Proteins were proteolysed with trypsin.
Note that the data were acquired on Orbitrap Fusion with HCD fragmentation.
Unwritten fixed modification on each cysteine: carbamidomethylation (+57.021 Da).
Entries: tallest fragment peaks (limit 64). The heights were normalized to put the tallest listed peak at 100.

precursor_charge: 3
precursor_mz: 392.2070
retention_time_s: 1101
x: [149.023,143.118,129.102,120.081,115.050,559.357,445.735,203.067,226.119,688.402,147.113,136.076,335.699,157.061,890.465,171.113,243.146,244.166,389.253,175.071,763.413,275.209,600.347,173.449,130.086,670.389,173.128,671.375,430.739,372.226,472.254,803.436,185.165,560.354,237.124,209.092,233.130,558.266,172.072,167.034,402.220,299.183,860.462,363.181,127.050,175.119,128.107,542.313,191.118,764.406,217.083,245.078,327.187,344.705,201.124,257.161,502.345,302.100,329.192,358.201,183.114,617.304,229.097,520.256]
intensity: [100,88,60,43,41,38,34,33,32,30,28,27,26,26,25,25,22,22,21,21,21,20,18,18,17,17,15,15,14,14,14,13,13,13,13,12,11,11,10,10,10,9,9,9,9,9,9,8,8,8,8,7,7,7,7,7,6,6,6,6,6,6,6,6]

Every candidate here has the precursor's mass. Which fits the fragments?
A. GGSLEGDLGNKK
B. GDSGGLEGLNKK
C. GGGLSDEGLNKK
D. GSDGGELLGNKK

C = GGGLSDEGLNKK. Totals of matched b and y ions: 6 for A, 6 for B, 12 for C and 4 for D.

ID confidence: 99%
Peak identities:
y1: 147.113
y2: 275.209
y3: 389.253
y4: 502.345
y5: 559.357
y6: 688.402
y6^2: 344.705
y7: 803.436
y7^2: 402.220
y8: 890.465
y8^2: 445.735
b2: 115.050
b3: 172.072
y1-H2O: 129.102
y1-NH3: 130.086
y3-NH3: 372.226
y6-H2O: 670.389
y6-NH3: 671.375
y6-H2O^2: 335.699
internal DEG: 302.100